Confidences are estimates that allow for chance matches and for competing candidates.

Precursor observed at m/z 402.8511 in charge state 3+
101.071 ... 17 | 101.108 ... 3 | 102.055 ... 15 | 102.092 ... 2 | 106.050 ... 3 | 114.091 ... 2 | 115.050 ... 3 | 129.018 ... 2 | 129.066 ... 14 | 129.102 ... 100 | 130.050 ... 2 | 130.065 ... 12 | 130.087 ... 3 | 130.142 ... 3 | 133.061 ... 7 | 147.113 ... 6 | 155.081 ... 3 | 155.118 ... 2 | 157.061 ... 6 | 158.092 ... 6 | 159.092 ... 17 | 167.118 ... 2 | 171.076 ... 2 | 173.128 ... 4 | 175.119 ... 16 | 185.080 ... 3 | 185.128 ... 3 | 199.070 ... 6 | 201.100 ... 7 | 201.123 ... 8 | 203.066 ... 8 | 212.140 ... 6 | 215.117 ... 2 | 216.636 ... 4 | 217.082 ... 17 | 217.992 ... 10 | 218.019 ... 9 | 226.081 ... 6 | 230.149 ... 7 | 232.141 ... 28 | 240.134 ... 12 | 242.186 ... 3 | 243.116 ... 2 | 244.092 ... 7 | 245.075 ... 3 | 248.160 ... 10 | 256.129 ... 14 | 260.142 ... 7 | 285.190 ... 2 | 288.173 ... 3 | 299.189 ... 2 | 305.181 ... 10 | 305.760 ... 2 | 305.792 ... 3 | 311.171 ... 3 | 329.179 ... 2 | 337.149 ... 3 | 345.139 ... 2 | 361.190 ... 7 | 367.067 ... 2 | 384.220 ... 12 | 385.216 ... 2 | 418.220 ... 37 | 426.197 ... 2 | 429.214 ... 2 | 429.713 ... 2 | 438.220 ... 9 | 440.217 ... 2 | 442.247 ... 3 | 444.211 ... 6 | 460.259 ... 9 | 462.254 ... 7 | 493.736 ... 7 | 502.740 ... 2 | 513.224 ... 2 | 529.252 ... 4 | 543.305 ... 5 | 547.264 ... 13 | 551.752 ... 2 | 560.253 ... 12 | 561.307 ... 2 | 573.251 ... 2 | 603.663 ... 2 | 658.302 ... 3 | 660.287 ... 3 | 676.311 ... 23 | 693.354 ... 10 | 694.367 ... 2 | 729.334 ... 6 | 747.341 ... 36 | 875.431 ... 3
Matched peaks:
| m/z | ion |
|---|---|
| 175.12 | y1+ |
| 232.14 | y2+ |
| 418.22 | y3+ |
| 547.26 | y4+ |
| 676.31 | y5+ |
| 747.34 | y6+ |
| 875.43 | y7+ |
| 438.22 | y7++ |
| 502.74 | y8++ |
| 560.25 | y9++ |
| 203.07 | b2+ |
| 660.29 | b6+ |
| 158.09 | y1-NH3+ |
| 215.12 | y2-NH3+ |
| 201.10 | y3-NH3++ |
| 529.25 | y4-H2O+ |
| 658.30 | y5-H2O+ |
| 729.33 | y6-H2O+ |
| 429.21 | y7-H2O++ |
| 429.71 | y7-NH3++ |
| 493.74 | y8-H2O++ |
| 551.75 | y9-NH3++ |
| 513.22 | b5-H2O+ |
| 311.17 | int(EKA-H2O) |
| 329.18 | int(EKA) |
| 444.21 | int(N[+0.9840]EKA) |
| 101.11 | imm. K |
| 102.06 | imm. E |
| 159.09 | imm. W |
Leading candidate: SN[+0.9840]EKAEEWGR
Certainty: 0.99
Modifications: deamidation on N2
Chemical formula: C50H75N15O20
Calculated mass: 1205.5313 Da
Precursor mass error: +0.2 ppm
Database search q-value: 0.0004
Neutral mass: 1205.531 Da
Stretches of unproven order: none

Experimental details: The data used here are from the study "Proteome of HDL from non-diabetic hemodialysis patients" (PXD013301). The sample originates from Homo sapiens. The protease here was trypsin. Mass spectrometer used: Q Exactive.